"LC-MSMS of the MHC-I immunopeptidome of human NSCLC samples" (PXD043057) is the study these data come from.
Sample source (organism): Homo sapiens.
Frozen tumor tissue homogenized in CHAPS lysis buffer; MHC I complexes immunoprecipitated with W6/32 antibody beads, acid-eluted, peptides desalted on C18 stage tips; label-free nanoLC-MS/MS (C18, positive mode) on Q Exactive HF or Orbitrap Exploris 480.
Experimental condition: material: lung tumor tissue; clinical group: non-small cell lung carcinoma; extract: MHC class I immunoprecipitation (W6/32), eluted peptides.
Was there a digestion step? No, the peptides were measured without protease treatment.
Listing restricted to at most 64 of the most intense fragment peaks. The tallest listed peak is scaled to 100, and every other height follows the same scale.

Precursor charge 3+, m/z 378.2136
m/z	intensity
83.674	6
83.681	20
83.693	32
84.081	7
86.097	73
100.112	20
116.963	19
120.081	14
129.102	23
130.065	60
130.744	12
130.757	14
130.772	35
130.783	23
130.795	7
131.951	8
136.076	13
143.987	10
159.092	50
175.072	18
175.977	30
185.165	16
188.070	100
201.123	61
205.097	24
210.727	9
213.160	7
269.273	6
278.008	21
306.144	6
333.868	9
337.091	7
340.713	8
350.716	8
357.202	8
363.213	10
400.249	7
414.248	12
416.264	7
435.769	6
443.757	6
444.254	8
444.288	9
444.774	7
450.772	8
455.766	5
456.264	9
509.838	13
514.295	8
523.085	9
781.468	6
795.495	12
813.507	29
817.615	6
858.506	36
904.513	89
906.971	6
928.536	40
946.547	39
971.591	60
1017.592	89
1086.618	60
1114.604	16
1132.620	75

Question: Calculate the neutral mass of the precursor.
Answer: 1131.619 Da, found by subtracting 1.00728 from the m/z and multiplying the difference by 3.

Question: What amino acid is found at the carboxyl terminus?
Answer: Tryptophan, written W.

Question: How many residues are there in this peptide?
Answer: Number of residues: 8.

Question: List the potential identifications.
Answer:
- DLKRKWTW (fairly confident, 90%)

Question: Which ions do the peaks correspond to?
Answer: 205.097 = y1 | 306.144 = y2 | 904.513 = y6 | 1017.592 = y7 | 414.248 = b6^2+ | 928.536 = b7 | 443.757 = y6-H2O^2+ | 455.766 = b7-H2O^2+ | 201.123 = a2 | 1132.620 = precursor | 84.081 = K-NH3 immonium | 86.097 = L/I immonium | 159.092 = W immonium

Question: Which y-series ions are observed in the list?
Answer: y1, y2, y6 and y7.